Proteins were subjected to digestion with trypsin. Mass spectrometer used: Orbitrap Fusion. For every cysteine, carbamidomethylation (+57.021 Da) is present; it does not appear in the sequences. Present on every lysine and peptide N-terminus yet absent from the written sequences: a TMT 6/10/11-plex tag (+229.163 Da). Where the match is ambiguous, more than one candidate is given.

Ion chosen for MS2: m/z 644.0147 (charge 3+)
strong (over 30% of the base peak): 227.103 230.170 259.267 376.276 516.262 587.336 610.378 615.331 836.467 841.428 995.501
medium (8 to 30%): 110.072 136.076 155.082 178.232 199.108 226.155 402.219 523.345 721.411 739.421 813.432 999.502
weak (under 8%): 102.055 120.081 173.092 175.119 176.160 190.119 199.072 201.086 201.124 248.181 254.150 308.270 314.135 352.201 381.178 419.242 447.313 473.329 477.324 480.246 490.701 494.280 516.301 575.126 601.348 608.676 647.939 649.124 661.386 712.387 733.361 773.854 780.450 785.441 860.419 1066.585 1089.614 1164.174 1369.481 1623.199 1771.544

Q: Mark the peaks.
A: 376.276 is y1 +K, 523.345 is y2 +F, 610.378 is y3 +S, 739.421 is y4 +E, 836.467 is y5 +P, 1089.614 is y8 +PGV, 402.219 is b2 +GD, 516.262 is b3 +N, 615.331 is b4 +V, 712.387 is b5 +P, 841.428 is b6 +E, 995.501 is b8 +PG, 721.411 is y4-H2O, 587.336 is a4, 813.432 is a6, 155.082 is internal-PG, 199.108 is internal-PE-CO, 227.103 is internal-PE, 254.150 is internal-PGV, 314.135 is internal-PES, 381.178 is internal-PEPG, 480.246 is internal-PEPGV, 102.055 is E immonium, 120.081 is F immonium, 230.170 is tag ion

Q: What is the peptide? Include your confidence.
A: GDNVPEPGVPESFK
P(correct): 0.99

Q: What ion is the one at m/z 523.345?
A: m/z 523.345 is due to y2, that is, the last 2 residues (FK), charge 1+.

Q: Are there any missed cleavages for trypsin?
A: The peptide contains none.

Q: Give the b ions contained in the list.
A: b2, b3, b4, b5, b6 and b8.

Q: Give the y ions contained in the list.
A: y1, y2, y3, y4, y5 and y8.